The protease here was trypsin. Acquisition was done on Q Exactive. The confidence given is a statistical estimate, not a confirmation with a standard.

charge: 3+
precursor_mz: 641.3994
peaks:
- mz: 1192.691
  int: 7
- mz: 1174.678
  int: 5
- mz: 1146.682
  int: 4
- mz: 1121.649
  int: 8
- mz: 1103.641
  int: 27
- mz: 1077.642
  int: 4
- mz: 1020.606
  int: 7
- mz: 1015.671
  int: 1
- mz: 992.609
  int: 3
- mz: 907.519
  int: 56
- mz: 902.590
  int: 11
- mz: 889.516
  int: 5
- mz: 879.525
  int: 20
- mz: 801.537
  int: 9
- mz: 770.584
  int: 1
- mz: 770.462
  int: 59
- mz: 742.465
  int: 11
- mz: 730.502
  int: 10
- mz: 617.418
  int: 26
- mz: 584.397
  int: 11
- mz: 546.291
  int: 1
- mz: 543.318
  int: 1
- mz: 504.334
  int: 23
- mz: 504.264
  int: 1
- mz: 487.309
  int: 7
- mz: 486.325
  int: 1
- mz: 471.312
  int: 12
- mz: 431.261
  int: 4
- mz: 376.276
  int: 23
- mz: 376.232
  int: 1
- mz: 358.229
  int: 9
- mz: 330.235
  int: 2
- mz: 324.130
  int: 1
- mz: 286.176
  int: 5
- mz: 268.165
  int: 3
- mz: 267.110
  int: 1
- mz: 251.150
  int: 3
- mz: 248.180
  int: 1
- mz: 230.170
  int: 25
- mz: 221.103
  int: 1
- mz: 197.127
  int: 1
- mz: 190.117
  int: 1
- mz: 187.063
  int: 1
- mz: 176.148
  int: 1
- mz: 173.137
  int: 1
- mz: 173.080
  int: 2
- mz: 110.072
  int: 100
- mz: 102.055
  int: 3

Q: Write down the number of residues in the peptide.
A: 13 residues in total.

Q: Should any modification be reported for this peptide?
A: Yes, modified as follows: a TMT 6/10/11-plex tag on the N-terminus and a TMT 6/10/11-plex tag on K13.

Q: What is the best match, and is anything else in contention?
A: [+229.1629]-QLLGEHLTAILQK[+229.1629] (99%)

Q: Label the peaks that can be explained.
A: y1 = 376.276 | y2 = 504.334 | y3 = 617.418 | y4 = 730.502 | y5 = 801.537 | y6 = 902.590 | y7 = 1015.671 | b1 = 358.229 | b2 = 471.312 | b3 = 584.397 | b5 = 770.462 | b6 = 907.519 | b7 = 1020.606 | b8 = 1121.649 | b9 = 1192.691 | y2-H2O = 486.325 | y2-NH3 = 487.309 | b6-H2O = 889.516 | b8-H2O = 1103.641 | b9-H2O = 1174.678 | a1 = 330.235 | a5 = 742.465 | a6 = 879.525 | a7 = 992.609 | int HL = 251.150 | int EH = 267.110 | int LTA-H2O = 268.165 | int LTA = 286.176 | int GEH = 324.130 | Imm-E = 102.055 | Imm-H = 110.072 | cleaved tag = 230.170

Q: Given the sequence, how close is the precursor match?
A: With a calculated m/z of 641.3995, the error comes to -0.1 ppm.